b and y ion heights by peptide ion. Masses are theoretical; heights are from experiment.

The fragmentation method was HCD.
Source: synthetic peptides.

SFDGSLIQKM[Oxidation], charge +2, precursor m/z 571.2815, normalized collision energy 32
m/z: 166.053; Int: 559 "y1"
m/z: 235.108; Int: 759 "b2"
m/z: 294.148; Int: 999 "y2"
m/z: 350.135; Int: 270 "b3"
m/z: 407.156; Int: 50 "b4"
m/z: 422.207; Int: 599 "y3"
m/z: 494.188; Int: 40 "b5"
m/z: 535.291; Int: 480 "y4"
m/z: 607.272; Int: 70 "b6"
m/z: 648.375; Int: 220 "y5"
m/z: 720.356; Int: 50 "b7"
m/z: 735.407; Int: 130 "y6"
m/z: 792.428; Int: 430 "y7"
m/z: 907.455; Int: 829 "y8"

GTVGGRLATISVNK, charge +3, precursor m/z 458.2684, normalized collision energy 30
m/z: 131.081; Int: 180 "y2²⁺"
m/z: 147.113; Int: 160 "y1"
m/z: 159.076; Int: 140 "b2"
m/z: 261.156; Int: 210 "y2"
m/z: 360.224; Int: 40 "y3"
m/z: 447.256; Int: 140 "y4"
m/z: 529.819; Int: 70 "y10²⁺"
m/z: 558.330; Int: 999 "y11²⁺"
m/z: 560.340; Int: 40 "y5"
m/z: 607.864; Int: 529 "y12²⁺"
m/z: 661.388; Int: 40 "y6"
m/z: 712.410; Int: 10 "b8"
m/z: 813.458; Int: 20 "b9"

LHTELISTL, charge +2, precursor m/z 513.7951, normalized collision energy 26
m/z: 132.102; Int: 911 "y1"
m/z: 233.150; Int: 823 "y2"
m/z: 251.150; Int: 147 "b2"
m/z: 320.182; Int: 264 "y3"
m/z: 354.208; Int: 206 "b6²⁺"
m/z: 481.241; Int: 59 "b4"
m/z: 594.325; Int: 852 "b5"
m/z: 707.409; Int: 999 "b6"
m/z: 776.440; Int: 735 "y7"
m/z: 794.441; Int: 353 "b7"
m/z: 895.488; Int: 382 "b8"

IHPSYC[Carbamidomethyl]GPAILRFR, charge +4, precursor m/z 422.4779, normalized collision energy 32
m/z: 175.119; Int: 110 "y1"
m/z: 251.150; Int: 420 "b2"
m/z: 291.520; Int: 100 "y7³⁺"
m/z: 296.190; Int: 20 "y4²⁺"
m/z: 322.187; Int: 40 "y2"
m/z: 348.203; Int: 10 "b3"
m/z: 352.732; Int: 50 "y5²⁺"
m/z: 388.250; Int: 200 "y6²⁺"
m/z: 435.235; Int: 120 "b4"
m/z: 436.777; Int: 639 "y7²⁺"
m/z: 465.288; Int: 999 "y8²⁺"
m/z: 545.303; Int: 350 "y9²⁺"
m/z: 591.373; Int: 30 "y4"
m/z: 598.298; Int: 60 "b5"
m/z: 626.835; Int: 30 "y10²⁺"
m/z: 670.351; Int: 60 "y11²⁺"
m/z: 704.457; Int: 20 "y5"
m/z: 775.494; Int: 30 "y6"

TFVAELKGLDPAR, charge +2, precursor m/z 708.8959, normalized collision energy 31
m/z: 175.119; Int: 240 "y1"
m/z: 246.156; Int: 40 "y2"
m/z: 249.123; Int: 380 "b2"
m/z: 343.209; Int: 999 "y3"
m/z: 348.192; Int: 210 "b3"
m/z: 378.722; Int: 30 "y7²⁺"
m/z: 419.229; Int: 90 "b4"
m/z: 435.264; Int: 20 "y8²⁺"
m/z: 458.236; Int: 50 "y4"
m/z: 499.785; Int: 20 "y9²⁺"
m/z: 535.304; Int: 160 "y10²⁺"
m/z: 548.271; Int: 140 "b5"
m/z: 571.320; Int: 50 "y5"
m/z: 584.838; Int: 190 "y11²⁺"
m/z: 628.341; Int: 470 "y6"
m/z: 658.372; Int: 70 "y12²⁺"
m/z: 661.356; Int: 50 "b6"
m/z: 756.436; Int: 300 "y7"
m/z: 846.472; Int: 30 "b8"
m/z: 869.520; Int: 210 "y8"
m/z: 959.556; Int: 30 "b9"
m/z: 998.563; Int: 160 "y9"
m/z: 1069.600; Int: 220 "y10"
m/z: 1074.583; Int: 220 "b10"
m/z: 1168.668; Int: 90 "y11"

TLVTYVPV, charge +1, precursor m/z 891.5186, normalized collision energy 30
m/z: 215.139; Int: 999 "y2"
m/z: 314.207; Int: 515 "y3"
m/z: 415.255; Int: 200 "b4"
m/z: 578.318; Int: 536 "y5"
m/z: 677.387; Int: 200 "y6"

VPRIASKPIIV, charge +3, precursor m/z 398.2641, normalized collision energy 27
m/z: 118.086; Int: 360 "y1"
m/z: 197.128; Int: 40 "b2"
m/z: 231.170; Int: 160 "y2"
m/z: 353.230; Int: 20 "b3"
m/z: 376.742; Int: 50 "b7²⁺"
m/z: 425.269; Int: 100 "b8²⁺"
m/z: 441.307; Int: 60 "y4"
m/z: 466.314; Int: 80 "b4"
m/z: 481.811; Int: 350 "b9²⁺"
m/z: 498.832; Int: 30 "y9²⁺"
m/z: 537.351; Int: 50 "b5"
m/z: 538.353; Int: 120 "b10²⁺"
m/z: 547.358; Int: 999 "y10²⁺"
m/z: 624.383; Int: 60 "b6"
m/z: 752.478; Int: 320 "b7"

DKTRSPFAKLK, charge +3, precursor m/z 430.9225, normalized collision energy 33
m/z: 147.113; Int: 589 "y1"
m/z: 173.092; Int: 30 "b3²⁺"
m/z: 244.129; Int: 80 "b2"
m/z: 251.143; Int: 40 "b4²⁺"
m/z: 260.197; Int: 250 "y2"
m/z: 294.659; Int: 50 "b5²⁺"
m/z: 343.185; Int: 30 "b6²⁺"
m/z: 345.177; Int: 20 "b3"
m/z: 352.229; Int: 40 "y6²⁺"
m/z: 388.292; Int: 60 "y3"
m/z: 416.719; Int: 40 "b7²⁺"
m/z: 452.238; Int: 40 "b8²⁺"
m/z: 459.329; Int: 160 "y4"
m/z: 473.795; Int: 70 "y8²⁺"
m/z: 501.278; Int: 30 "b4"
m/z: 516.285; Int: 140 "b9²⁺"
m/z: 524.319; Int: 999 "y9²⁺"
m/z: 572.827; Int: 130 "b10²⁺"
m/z: 588.367; Int: 40 "y10²⁺"
m/z: 606.397; Int: 80 "y5"
m/z: 703.450; Int: 40 "y6"
m/z: 790.482; Int: 20 "y7"
m/z: 832.431; Int: 30 "b7"
m/z: 903.468; Int: 100 "b8"
m/z: 1031.563; Int: 20 "b9"

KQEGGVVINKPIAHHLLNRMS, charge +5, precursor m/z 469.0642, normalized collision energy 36
m/z: 106.050; Int: 90 "y1"
m/z: 257.161; Int: 60 "b2"
m/z: 367.205; Int: 10 "y6²⁺"
m/z: 386.203; Int: 60 "b3"
m/z: 393.191; Int: 20 "y3"
m/z: 430.236; Int: 40 "y11³⁺"
m/z: 435.734; Int: 300 "y7²⁺"
m/z: 443.225; Int: 60 "b4"
m/z: 472.935; Int: 50 "y12³⁺"
m/z: 500.246; Int: 629 "b5"
m/z: 504.264; Int: 130 "y8²⁺"
m/z: 507.234; Int: 110 "y4"
m/z: 510.949; Int: 160 "y13³⁺"
m/z: 527.306; Int: 30 "b10²⁺"
m/z: 536.970; Int: 20 "b15³⁺"
m/z: 539.782; Int: 130 "y9²⁺"
m/z: 548.644; Int: 210 "y14³⁺"
m/z: 581.666; Int: 180 "y15³⁺"
m/z: 596.324; Int: 60 "y10²⁺"
m/z: 599.315; Int: 400 "b6"
m/z: 620.318; Int: 220 "y5"
m/z: 644.851; Int: 999 "y11²⁺"
m/z: 698.383; Int: 30 "b7"
m/z: 708.898; Int: 160 "y12²⁺"
m/z: 733.403; Int: 220 "y6"
m/z: 765.920; Int: 210 "y13²⁺"
m/z: 822.462; Int: 30 "y14²⁺"
m/z: 870.461; Int: 140 "y7"
m/z: 1007.520; Int: 50 "y8"
m/z: 1078.557; Int: 30 "y9"
m/z: 1288.694; Int: 10 "y11"

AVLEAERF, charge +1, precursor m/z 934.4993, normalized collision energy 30
m/z: 171.113; Int: 190 "b2"
m/z: 284.197; Int: 300 "b3"
m/z: 322.187; Int: 779 "y2"
m/z: 413.239; Int: 310 "b4"
m/z: 484.277; Int: 260 "b5"
m/z: 522.267; Int: 999 "y4"
m/z: 651.310; Int: 130 "y5"
m/z: 769.420; Int: 579 "b7"